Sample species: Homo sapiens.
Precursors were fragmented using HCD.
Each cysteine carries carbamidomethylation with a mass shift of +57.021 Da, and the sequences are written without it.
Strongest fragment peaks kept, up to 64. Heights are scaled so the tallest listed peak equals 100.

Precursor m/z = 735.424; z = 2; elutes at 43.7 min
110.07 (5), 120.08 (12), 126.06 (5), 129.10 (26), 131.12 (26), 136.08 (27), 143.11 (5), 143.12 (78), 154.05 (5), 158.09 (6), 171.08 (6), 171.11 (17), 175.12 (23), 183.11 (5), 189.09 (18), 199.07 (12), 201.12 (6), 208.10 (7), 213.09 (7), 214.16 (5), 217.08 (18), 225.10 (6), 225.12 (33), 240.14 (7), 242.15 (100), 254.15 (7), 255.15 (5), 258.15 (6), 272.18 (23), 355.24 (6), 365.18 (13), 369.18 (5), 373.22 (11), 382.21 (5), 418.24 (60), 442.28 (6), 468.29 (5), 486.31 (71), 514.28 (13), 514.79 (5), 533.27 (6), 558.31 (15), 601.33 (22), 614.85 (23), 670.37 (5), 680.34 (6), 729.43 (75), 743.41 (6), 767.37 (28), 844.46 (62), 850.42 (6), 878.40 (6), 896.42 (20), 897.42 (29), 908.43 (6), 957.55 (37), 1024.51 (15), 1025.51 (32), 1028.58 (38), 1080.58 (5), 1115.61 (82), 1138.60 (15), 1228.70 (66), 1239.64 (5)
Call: LQISAIDKDITPR
P(correct): 99%
Next best: none
Elemental formula: C64H112N18O21; Calculated monoisotopic mass: 1468.8249 Da; Matched intensity: 55%; Cleavages seen: 11 of 12; Protein match: Cadherin-5 (CDH5, P33151); Species: Homo sapiens; Precursor neutral mass: 1468.833 Da; Order not shown by the fragments: L1-Q2
What each peak is:
b2+ 242.15
y10+ 1115.61
y6+ 729.43
y4+ 486.31
y11+ 1228.70
y7+ 844.46
y9+ 1028.58
y8+ 957.55
b2-NH3+ 225.12
y1+ 175.12
y2+ 272.18
y11++ 614.85
y5+ 601.33
y10++ 558.31
y3+ 373.22
y1-NH3+ 158.09
b3+ 355.24
IS internal 201.12
y9++ 514.79
y12-NH3++ 670.37
a2+ 214.16
IS-H2O internal 183.11
y2-NH3+ 255.15
y4-H2O+ 468.29